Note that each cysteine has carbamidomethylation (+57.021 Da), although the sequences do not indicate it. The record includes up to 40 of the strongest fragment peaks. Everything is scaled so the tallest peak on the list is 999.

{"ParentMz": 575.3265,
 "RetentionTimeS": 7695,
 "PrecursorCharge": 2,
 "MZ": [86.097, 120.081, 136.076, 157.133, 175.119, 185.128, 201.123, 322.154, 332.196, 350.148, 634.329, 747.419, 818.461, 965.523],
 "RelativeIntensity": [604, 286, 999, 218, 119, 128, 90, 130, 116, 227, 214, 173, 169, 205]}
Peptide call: ALFAISCLVR (confident)
Modified residues: only the fixed ones
Monoisotopic mass: 1148.6376 Da
Precursor error: +0.7 ppm
Matched intensity: 63%
Cleavages seen: 5 of 9
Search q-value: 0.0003
Protein's organism: Homo sapiens
Neutral mass: 1148.638 Da
Residues the ladder does not order: A1-L2, S6-V9
Marked peaks:
mz,ion
86.10,Imm-L/I
120.08,Imm-F
157.13,a2+
175.12,y1+
185.13,b2+
201.12,internal IS
332.20,b3+
634.33,y5+
747.42,y6+
818.46,y7+
965.52,y8+

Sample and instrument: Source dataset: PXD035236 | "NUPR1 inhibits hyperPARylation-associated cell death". The analysed material came from Homo sapiens. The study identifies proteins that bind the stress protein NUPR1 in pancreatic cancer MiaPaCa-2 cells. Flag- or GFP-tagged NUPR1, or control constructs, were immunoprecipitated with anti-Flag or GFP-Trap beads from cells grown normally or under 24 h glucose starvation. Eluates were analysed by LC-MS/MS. Sample conditions: strain: MiaPaCa-2; material: cell lysate immunoprecipitate; genotype: Flag-NUPR1 overexpression; treatment: control (complete DMEM); time: 24 h; extract: anti-Flag immunoprecipitation. Proteolysis: trypsin. How were the spectra acquired? On Q Exactive Plus, using HCD.